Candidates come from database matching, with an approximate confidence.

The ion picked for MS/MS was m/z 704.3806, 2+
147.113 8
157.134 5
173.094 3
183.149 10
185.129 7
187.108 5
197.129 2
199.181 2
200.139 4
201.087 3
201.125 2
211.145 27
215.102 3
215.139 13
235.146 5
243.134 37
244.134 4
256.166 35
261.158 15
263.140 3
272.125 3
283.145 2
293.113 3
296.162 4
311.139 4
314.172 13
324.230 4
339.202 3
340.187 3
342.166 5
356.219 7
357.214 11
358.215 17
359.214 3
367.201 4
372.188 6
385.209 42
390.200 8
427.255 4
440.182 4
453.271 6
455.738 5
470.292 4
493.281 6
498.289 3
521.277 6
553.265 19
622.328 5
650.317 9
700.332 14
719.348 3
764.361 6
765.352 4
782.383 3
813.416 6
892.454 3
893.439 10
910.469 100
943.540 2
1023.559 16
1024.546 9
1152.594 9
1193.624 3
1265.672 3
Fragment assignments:
y1 147.113
y2 261.158
y3 390.200
y4 553.265
y5 700.332
y6 813.416
y7 910.469
y7^2+ 455.738
y8 1023.559
y9 1152.594
y10 1265.672
b3 256.166
b4 385.209
b5 498.289
y3-H2O 372.188
y7-H2O 892.454
y7-NH3 893.439
b4-H2O 367.201
a4 357.214
internal AL-CO 157.134
internal IP-CO 183.149
internal AL 185.129
internal IP 211.145
internal LE-CO 215.139
internal LE 243.134
internal FY-CO 283.145
internal YE 293.113
internal ALE-H2O 296.162
internal FY 311.139
internal ALE 314.172
internal IPL 324.230
internal EIP 340.187
internal LEI 356.219
internal PLF 358.215
internal ALEI 427.255
internal FYE 440.182
internal LEIP 453.271
internal PLFY 521.277
internal PLFYE 650.317
internal PLFYEN 764.361
Sequence: AALEIPLFYENK
Confidence: 0.99
Runners-up: none in contention
Calculated monoisotopic mass: 1406.7446 Da
Precursor error: +1.5 ppm
Matched intensity: 85%
Bonds covered: 10 of 11
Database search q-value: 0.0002
Measured neutral mass: 1406.747 Da
Residues whose order the peaks leave open: none

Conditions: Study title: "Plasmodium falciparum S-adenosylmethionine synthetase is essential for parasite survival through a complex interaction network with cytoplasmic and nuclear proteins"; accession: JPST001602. Cleavage enzyme: trypsin. Fragmented using HCD.